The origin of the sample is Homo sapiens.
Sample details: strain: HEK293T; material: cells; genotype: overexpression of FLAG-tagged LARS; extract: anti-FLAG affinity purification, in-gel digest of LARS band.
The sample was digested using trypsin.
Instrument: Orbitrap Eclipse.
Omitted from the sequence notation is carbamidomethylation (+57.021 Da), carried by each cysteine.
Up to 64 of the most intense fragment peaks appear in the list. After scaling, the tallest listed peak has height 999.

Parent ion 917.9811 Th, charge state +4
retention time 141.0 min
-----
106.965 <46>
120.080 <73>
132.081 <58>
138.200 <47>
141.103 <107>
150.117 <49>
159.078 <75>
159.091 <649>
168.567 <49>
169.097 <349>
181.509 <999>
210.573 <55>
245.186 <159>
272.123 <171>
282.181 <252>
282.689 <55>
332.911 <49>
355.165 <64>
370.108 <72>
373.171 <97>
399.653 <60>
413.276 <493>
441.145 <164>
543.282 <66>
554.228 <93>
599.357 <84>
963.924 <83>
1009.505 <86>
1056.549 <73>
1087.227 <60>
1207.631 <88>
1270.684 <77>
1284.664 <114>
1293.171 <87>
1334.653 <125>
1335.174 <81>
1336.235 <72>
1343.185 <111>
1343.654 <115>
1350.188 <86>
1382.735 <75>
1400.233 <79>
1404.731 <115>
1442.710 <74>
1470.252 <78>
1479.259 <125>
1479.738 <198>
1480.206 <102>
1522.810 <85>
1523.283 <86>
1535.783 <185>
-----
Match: GDVTDTEQLAQEMLIISHHPSLVAVQSGLWPALL [60%]
Neutral mass: 3667.895 Da
Fragment assignments: 245.19 (y2), 413.28 (y4), 599.36 (y5), 272.12 (b3), 373.17 (b4), 1343.19 (b25++), 1535.78 (b29++), 355.17 (b4-H2O), 1334.65 (b25-NH3++), 1470.25 (b28-H2O++), 282.18 (PAL internal), 159.09 (Imm-W)